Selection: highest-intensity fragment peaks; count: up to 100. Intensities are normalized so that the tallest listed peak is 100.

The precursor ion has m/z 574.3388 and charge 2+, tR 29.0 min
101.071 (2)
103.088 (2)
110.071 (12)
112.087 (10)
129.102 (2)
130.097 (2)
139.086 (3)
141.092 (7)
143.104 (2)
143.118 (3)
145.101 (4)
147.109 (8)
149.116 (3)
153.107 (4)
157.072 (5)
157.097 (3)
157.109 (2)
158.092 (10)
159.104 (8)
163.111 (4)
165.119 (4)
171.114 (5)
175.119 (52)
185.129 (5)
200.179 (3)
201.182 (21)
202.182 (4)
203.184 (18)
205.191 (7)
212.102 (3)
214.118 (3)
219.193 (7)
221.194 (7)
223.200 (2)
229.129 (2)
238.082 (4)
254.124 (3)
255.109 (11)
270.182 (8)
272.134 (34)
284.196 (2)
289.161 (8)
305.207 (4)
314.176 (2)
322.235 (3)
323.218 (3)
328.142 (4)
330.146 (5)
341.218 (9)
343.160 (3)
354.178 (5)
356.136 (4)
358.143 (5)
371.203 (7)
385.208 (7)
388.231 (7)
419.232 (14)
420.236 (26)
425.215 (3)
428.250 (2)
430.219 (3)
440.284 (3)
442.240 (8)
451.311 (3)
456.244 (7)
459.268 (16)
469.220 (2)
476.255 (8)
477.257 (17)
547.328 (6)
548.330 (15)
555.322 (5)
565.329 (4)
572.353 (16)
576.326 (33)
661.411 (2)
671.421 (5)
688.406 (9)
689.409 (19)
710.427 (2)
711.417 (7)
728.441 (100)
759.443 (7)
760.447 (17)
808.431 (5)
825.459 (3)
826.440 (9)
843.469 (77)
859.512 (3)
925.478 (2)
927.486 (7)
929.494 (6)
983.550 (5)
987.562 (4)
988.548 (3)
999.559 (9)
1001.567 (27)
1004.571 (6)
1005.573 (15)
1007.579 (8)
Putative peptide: (+304.21)-DGVIAVNR
Confidence in the match: 0.99
Competing matches: none close
PTMs: an iTRAQ 8-plex tag on the N-terminus
Chemical formula: C42[13C]7H86N15[15N]O15
Monoisotopic mass: 1146.6664 Da
Explained intensity: 50%
Bonds covered: 7 of 7
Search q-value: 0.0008
Stretches of unproven order: none
Peak labels: y7 (728.441); y1 (175.119); y2-NH3 (272.134); b3 (576.326); b1 (420.236); b4 (689.409); b5 (760.447); b2 (477.257); y5 (572.353); y4 (459.268); a3 (548.330); y1-NH3 (158.092); immonium R-NH3 (112.087); int(GVIA) (341.218); int(GVI) (270.182); y2 (289.161); y4-NH3 (442.240); y3-NH3 (371.203); y3 (388.231); y7-NH3 (711.417); y6 (671.421); y5-NH3 (555.322); int(IA) (185.129); int(AV) (171.114); p-H2O++ (565.329); int(GV) (157.097); int(VN) (214.118); b6 (859.512); int(AV-CO) (143.118); int(GV-CO) (129.102); int(VIA) (284.196); y1-H2O (157.109)

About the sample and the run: Source species: Capra hircus. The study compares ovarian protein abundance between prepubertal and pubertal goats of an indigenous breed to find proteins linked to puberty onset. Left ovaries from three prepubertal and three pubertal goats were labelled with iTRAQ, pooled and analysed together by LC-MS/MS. The peptides result from digestion with trypsin. For these measurements the instrument was Q Exactive HF.